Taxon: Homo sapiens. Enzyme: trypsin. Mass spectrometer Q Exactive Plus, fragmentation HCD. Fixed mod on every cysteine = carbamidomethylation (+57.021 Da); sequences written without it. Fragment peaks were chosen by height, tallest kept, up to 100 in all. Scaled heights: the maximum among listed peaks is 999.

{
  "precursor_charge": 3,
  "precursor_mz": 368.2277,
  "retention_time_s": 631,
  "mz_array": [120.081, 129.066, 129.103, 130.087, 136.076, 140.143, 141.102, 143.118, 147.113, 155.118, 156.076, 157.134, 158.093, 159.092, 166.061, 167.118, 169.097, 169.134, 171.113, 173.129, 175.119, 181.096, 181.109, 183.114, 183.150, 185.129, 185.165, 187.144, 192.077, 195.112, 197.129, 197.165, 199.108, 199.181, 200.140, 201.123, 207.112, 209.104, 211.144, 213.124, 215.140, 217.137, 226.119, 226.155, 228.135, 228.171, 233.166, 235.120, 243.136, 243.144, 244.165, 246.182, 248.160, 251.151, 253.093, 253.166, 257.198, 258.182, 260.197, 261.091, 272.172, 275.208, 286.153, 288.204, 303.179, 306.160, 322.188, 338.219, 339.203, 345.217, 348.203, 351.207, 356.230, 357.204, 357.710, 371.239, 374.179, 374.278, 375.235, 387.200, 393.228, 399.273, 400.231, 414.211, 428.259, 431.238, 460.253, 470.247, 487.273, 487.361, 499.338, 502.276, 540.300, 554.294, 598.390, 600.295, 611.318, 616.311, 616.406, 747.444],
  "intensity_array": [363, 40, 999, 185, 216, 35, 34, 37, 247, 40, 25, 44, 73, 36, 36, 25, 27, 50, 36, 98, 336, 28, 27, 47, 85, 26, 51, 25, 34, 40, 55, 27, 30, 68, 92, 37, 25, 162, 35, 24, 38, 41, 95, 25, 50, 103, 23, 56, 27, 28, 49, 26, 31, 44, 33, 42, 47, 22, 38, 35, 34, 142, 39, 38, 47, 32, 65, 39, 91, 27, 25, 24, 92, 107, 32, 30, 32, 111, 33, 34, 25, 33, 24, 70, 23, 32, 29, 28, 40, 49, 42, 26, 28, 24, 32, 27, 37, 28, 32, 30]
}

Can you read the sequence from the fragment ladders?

Neutral mass 1101.661 Da (precursor m/z 368.2277, 3+).

y series, read from the C-terminus, beginning at water plus a proton (19.018):
y1 147.113: +128.095 = K
y2 275.208: +128.095 = K
y3 374.278: +99.070 = V
y4 487.361: +113.083 = L/I
y5 616.406: +129.045 = E
y6 747.444: +131.038 = M
Whole peptide (MH+) minus the last y ion: 355.22 = a stretch of undetermined residues

Series: b; read from: N-terminus; start: a proton (1.007):
b2 243.144: +242.137 = maybe E + L/I, or K + N; order not shown
b3 356.230: +113.086 = L/I
b4 487.273: +131.043 = M
b5 616.311: +129.038 = E

So far the sequence reads [gap 242.137]LMELVKK, with masses in place of the unread parts. I and L are not distinguished.

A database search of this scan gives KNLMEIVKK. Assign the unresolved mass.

- KN: calculated 242.138, observed 242.137
The whole peptide comes to 1101.658 Da, against 1101.661 measured.

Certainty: confident, 99%
Fragment assignments: y1 at 147.11 | y2 at 275.21 | y3 at 374.28 | y4 at 487.36 | y5 at 616.41 | y6 at 747.44 | b2 at 243.14 | b3 at 356.23 | b4 at 487.27 | b5 at 616.31 | y1-H2O at 129.10 | y1-NH3 at 130.09 | y2-H2O at 257.20 | y2-NH3 at 258.18 | y5-H2O at 598.39 | b2-NH3 at 226.12 | b3-H2O at 338.22 | b3-NH3 at 339.20 | b4-NH3 at 470.25